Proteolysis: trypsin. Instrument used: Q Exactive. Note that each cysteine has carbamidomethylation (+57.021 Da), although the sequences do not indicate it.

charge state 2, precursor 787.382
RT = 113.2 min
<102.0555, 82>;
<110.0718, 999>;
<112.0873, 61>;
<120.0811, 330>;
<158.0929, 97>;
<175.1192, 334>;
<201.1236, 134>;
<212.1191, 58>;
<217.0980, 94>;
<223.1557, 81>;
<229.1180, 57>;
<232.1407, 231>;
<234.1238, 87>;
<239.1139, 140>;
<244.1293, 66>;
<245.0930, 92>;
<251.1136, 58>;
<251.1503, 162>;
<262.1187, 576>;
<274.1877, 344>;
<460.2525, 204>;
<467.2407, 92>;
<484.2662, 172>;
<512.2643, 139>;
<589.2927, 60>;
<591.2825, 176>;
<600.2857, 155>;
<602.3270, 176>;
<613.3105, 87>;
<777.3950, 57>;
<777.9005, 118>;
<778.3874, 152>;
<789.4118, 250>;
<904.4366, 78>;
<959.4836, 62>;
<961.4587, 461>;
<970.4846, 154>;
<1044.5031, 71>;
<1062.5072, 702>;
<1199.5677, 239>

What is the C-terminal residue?
R, arginine.

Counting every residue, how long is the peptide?
Residue count: 14.

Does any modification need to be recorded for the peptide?
None to report.

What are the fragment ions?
{"175.1192": "y1", "274.1877": "y2", "460.2525": "y4", "589.2927": "y5", "789.4118": "y7", "904.4366": "y8", "961.4587": "y9", "1062.5072": "y10", "1199.5677": "y11", "600.2857": "y11^2+", "262.1187": "b2", "512.2643": "b4", "613.3105": "b5", "158.0929": "y1-NH3", "1044.5031": "y10-H2O", "591.2825": "y11-H2O^2+", "245.0930": "b2-NH3", "234.1238": "a2", "484.2662": "a4", "201.1236": "internal-SI", "223.1557": "internal-LH-CO", "229.1180": "internal-EV", "239.1139": "internal-HT", "251.1503": "internal-LH", "102.0555": "imm E", "110.0718": "imm H", "112.0873": "imm R-NH3", "120.0811": "imm F"}

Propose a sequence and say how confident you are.
* FNLHTGDSIEGEVR [confident, 99%]

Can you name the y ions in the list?
y1, y2, y4, y5, y7, y8, y9, y10 and y11.

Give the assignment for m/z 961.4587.
m/z 961.4587, ion y9, the last 9 residues (GDSIEGEVR), charge 1+.

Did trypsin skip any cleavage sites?
None were missed.

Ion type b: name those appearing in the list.
b2, b4 and b5.